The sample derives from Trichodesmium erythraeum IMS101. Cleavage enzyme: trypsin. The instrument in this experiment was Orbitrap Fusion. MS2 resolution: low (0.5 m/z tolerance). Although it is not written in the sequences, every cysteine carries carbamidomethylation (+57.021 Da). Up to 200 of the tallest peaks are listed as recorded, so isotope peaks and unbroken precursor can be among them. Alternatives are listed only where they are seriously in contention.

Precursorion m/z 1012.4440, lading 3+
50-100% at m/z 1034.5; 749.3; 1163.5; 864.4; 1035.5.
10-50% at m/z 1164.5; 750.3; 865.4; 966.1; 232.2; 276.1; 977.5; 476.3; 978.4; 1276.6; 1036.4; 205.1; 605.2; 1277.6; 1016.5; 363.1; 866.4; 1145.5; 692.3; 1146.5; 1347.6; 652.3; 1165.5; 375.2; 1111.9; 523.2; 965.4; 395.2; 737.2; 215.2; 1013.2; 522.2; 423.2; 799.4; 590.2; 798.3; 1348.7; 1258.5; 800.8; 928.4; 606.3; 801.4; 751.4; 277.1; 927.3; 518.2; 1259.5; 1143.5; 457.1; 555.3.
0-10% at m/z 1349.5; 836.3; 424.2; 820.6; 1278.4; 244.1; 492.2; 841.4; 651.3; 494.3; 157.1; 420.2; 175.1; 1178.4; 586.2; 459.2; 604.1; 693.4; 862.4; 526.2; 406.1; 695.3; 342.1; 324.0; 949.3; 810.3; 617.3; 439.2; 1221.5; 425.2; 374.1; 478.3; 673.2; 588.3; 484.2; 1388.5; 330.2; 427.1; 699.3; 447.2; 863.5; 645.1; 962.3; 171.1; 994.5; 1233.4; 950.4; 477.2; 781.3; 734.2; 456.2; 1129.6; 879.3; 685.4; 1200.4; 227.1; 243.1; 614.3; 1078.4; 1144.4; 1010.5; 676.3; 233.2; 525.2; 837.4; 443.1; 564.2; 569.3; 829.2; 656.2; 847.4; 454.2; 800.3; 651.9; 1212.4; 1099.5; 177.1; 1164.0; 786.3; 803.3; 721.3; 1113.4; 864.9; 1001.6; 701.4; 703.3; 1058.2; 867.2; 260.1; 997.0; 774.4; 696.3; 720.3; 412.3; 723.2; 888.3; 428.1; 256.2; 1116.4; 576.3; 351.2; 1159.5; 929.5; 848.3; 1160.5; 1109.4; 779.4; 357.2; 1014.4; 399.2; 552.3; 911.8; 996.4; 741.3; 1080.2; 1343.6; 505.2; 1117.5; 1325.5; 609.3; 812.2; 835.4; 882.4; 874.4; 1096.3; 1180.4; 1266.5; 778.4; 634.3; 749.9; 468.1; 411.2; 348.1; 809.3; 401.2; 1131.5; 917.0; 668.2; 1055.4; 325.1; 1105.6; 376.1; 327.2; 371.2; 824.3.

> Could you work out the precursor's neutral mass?
3034.310 Da, from (m/z − 1.00728) × 3.

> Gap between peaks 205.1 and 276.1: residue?
Observed difference: 71.0. Matching residue: alanine (A). Residue mass: 71.0.

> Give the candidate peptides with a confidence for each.
GFAFVEM(+15.99)ESEDEETAAIEGLDGSELMGR (confidence 99%)

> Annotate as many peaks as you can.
{"1034.5": "y10", "749.3": "y7", "1163.5": "y11", "864.4": "y8", "1035.5": "y10+i", "232.2": "y2", "276.1": "b3", "977.5": "y9", "476.3": "y4", "1276.6": "y12", "205.1": "b2", "605.2": "y5", "1277.6": "y12+i", "1016.5": "y10-H2O", "363.1": "y3", "1145.5": "y11-H2O", "692.3": "y6", "1347.6": "y13", "375.2": "y7²⁺", "395.2": "a4", "522.2": "b5", "423.2": "b4", "798.3": "b7", "1348.7": "y13+i", "1258.5": "b11", "927.3": "b8", "1259.5": "b11+i", "1143.5": "b10", "651.3": "b6", "494.3": "a5", "157.1": "y1-H2O", "175.1": "y1", "459.2": "y4-NH3", "693.4": "y6+i", "477.2": "y4+i", "1144.4": "b10+i", "177.1": "a2", "996.4": "b9-H2O"}

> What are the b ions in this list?
b2, b3, b4, b5, b6, b7, b8, b10 and b11.

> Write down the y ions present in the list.
y1, y2, y3, y4, y5, y6, y7, y8, y9, y10, y11, y12 and y13.

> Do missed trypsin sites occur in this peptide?
No missed cleavages.